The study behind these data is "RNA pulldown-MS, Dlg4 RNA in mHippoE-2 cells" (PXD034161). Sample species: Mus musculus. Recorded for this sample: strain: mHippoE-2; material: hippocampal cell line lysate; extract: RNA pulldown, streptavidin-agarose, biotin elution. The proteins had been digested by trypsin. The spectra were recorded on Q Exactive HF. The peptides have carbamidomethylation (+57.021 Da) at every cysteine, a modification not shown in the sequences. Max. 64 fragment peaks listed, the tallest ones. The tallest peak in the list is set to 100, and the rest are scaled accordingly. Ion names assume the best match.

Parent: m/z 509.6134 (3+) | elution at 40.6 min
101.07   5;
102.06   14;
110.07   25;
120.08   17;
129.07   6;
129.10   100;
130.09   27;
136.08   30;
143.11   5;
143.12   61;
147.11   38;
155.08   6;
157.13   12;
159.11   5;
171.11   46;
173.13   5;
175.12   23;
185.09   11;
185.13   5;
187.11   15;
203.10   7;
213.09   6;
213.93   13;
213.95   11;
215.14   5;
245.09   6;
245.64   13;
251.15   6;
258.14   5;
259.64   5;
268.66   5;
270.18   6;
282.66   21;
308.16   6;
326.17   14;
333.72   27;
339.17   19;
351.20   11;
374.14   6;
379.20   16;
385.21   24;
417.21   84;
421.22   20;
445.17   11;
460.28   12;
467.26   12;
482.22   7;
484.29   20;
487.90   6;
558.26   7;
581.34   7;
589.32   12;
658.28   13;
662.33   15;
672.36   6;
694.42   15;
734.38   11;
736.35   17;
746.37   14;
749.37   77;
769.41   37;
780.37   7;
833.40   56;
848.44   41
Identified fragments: 147.11 (y1+ +K) | 460.28 (y4+ +AIE) | 589.32 (y5+ +E) | 736.35 (y6+ +M[Oxidation]) | 833.40 (y7+ +P) | 417.21 (y7++) | 484.29 (b5+) | 581.34 (b6+ +P) | 694.42 (b7+ +L) | 129.10 (y1-H2O+) | 130.09 (y1-NH3+) | 258.14 (y2-H2O+) | 672.36 (y6-CH4SO+) | 769.41 (y7-CH4SO+) | 385.21 (y7-CH4SO++) | 467.26 (b5-NH3+) | 282.66 (b6-NH3++) | 374.14 (internal PM[Oxidation]E) | 445.17 (internal PM[Oxidation]EA) | 558.26 (internal PM[Oxidation]EAI) | 101.07 (immonium Q) | 102.06 (immonium E)
Rank 1: LKGQGPLPM[Oxidation]EAIEK (confidence 0.99)
Modifications: oxidation on M9; Monoisotopic mass: 1525.8174 Da; Precursor mass error: +0.6 ppm; Intensity explained: 45%; Bond coverage: 7 of 13; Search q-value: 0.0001; Source protein: Coiled-coil and C2 domain-containing protein 1A (Cc2d1a, Q8K1A6); Precursor neutral mass: 1525.818 Da; Order not shown by the fragments: L1-G5, A11-E13